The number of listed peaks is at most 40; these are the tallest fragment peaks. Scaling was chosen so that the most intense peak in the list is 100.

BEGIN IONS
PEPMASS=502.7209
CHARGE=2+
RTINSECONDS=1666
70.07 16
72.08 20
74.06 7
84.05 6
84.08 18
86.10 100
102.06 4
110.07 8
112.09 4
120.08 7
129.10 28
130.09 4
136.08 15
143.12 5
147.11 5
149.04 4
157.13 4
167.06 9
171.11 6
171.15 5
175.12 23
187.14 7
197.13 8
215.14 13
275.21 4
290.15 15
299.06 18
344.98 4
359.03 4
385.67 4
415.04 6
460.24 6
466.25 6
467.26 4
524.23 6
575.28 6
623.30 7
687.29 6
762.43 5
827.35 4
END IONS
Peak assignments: y1+ = 175.12, y4+ = 524.23, y5+ = 687.29, b2+ = 171.11, y5-CH4SO+ = 623.30, y7-CH4SO+ = 827.35, a2+ = 143.12, imm(L/I) = 86.10, imm(R-NH3) = 112.09, imm(Y) = 136.08
Peptide: LGM[Oxidation]YAM[Oxidation]MR
ID confidence: uncertain
Alternative assignments: LGM[Oxidation]YAMM[Oxidation]R, uncertain

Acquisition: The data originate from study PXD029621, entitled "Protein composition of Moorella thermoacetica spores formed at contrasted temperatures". Taxonomy: Moorella thermoacetica ATCC 39073. Conditions of this sample: strain: ATCC 39073; material: spores; treatment: sporulation at 55 °C; medium: meat liver agar; extract: total spore protein extract. The proteins were cleaved with trypsin. The peptide ions were fragmented by HCD; the mass spectrometer was Exactive Plus.